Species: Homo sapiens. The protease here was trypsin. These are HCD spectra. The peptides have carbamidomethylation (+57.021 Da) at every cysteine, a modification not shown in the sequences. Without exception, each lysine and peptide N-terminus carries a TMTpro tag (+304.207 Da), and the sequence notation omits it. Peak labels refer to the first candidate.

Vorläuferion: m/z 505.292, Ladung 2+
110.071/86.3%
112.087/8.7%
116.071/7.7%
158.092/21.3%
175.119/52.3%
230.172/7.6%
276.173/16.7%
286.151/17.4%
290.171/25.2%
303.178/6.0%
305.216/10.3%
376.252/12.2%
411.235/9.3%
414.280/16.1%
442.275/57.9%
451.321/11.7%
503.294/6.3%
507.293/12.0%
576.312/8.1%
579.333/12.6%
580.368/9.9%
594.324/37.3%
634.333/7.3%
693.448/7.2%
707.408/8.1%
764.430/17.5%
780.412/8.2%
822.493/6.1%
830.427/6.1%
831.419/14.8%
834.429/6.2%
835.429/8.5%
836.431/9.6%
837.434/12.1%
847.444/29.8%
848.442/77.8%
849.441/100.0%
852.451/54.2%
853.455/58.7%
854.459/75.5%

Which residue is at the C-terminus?
Arginine, symbol R.

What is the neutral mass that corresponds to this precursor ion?
1008.569 Da, found by subtracting 1.00728 from the m/z and multiplying the difference by 2.

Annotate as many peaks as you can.
175.12 y1 +R | 303.18 y3 +GA | 503.29 y5 +SI | 634.33 y6 +M | 376.25 b1 +A | 507.29 b2 +M | 594.32 b3 +S | 707.41 b4 +I | 764.43 b5 +G | 158.09 y1-NH3 | 286.15 y3-NH3 | 576.31 b3-H2O | 112.09 immonium R-NH3 | 305.22 tag ion

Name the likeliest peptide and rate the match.
AMSIGAR (99%)

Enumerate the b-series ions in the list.
b1, b2, b3, b4 and b5.